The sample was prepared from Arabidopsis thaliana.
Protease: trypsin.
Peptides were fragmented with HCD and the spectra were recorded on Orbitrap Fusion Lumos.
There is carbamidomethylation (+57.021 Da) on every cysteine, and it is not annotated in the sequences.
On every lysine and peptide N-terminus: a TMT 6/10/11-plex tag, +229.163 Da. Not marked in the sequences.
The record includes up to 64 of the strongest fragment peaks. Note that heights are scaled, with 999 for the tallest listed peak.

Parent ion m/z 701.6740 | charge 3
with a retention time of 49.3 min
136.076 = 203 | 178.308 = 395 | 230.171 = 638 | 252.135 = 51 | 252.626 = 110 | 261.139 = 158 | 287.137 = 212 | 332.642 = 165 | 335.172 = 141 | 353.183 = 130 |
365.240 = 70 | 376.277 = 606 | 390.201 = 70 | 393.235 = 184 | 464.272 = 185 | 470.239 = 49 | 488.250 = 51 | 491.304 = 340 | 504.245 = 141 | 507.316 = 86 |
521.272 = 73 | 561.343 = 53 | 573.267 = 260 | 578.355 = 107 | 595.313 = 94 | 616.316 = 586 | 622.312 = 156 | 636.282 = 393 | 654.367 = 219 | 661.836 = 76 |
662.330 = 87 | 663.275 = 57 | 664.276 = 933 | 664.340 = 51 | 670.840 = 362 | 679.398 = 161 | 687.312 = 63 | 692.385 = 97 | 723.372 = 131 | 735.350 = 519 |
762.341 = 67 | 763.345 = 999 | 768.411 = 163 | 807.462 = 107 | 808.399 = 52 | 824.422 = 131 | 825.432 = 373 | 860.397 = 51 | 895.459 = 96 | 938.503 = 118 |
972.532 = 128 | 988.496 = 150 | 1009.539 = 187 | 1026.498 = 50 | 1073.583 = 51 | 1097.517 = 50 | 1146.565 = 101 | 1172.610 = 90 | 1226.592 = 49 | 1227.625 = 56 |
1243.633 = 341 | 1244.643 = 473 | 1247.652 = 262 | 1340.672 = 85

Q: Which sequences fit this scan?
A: {"CNCVPPGTYGNYDK": "very high"}

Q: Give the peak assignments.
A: 136.08 (immonium Y); 230.17 (intact tag); 252.14 (int PPG); 353.18 (int PPGT); 376.28 (y1); 390.20 (b1); 491.30 (y2); 504.25 (b2); 573.27 (int PPGTYG); 622.31 (y9²⁺); 636.28 (a3); 654.37 (y3); 661.84 (y10-H2O²⁺); 662.33 (y10-NH3²⁺); 664.28 (b3); 670.84 (y10²⁺); 735.35 (a4); 763.35 (b4); 768.41 (y4); 808.40 (y5-NH3); 825.43 (y5); 860.40 (b5); 988.50 (y6); 1097.52 (b8-H2O); 1146.57 (y8); 1226.59 (y9-NH3); 1340.67 (y10)

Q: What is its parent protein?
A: Gibberellin-regulated protein 1 (GASA1, P46689), residues 68 to 81; it is shared, with other genes numbering 3.

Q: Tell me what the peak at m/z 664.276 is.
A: m/z 664.276 corresponds to b3, i.e. the first 3 residues (CNC), charge 1+.

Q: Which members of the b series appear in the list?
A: b1, b2, b3, b4 and b5.

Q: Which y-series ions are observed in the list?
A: y1, y2, y3, y4, y5, y6, y8, y9 and y10.